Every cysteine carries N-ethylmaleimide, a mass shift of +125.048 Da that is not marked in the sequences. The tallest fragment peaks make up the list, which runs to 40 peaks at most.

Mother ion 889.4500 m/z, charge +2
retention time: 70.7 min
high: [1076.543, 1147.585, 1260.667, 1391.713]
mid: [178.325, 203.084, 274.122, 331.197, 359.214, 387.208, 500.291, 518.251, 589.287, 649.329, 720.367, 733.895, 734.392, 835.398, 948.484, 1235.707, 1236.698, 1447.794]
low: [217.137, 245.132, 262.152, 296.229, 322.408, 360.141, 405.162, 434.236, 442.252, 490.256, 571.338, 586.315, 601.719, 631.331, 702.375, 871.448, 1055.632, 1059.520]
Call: MAAIMLAQLDASQTASR (99%)
Calculated monoisotopic mass: 1776.8862 Da
Matched intensity: 74%
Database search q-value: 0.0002
Precursor neutral mass: 1776.885 Da
Order not fixed by the main ion series: M1-A2, S12-Q13, T14-A15, S16-R17
Labelled peaks: [(1147.585, "y11"), (1391.713, "y13"), (1260.667, "y12"), (1076.543, "y10"), (948.484, "y9"), (835.398, "y8"), (274.122, "b3"), (720.367, "y7"), (387.208, "b4"), (518.251, "b5"), (359.214, "a4"), (649.329, "y6"), (203.084, "b2"), (1059.520, "y10-NH3"), (702.375, "b7"), (434.236, "y4"), (490.256, "a5"), (217.137, "internal IM-CO"), (631.331, "b6"), (245.132, "internal IM"), (262.152, "y2")]

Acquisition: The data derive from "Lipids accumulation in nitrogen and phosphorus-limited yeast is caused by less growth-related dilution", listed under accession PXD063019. Species listed for the study: Yarrowia lipolytica and Rhodotorula toruloides. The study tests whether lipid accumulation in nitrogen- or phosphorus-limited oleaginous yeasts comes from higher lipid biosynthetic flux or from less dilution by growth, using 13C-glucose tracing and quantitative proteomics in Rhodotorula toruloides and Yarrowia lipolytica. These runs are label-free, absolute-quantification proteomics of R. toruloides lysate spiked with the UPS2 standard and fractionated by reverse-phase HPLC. Conditions of this sample: strain: IFO0880; material: cells; method: label-free data-dependent acquisition, Orbitrap Fusion Lumos. Digestion of the proteins employed trypsin. For these spectra the fragmentation method was HCD.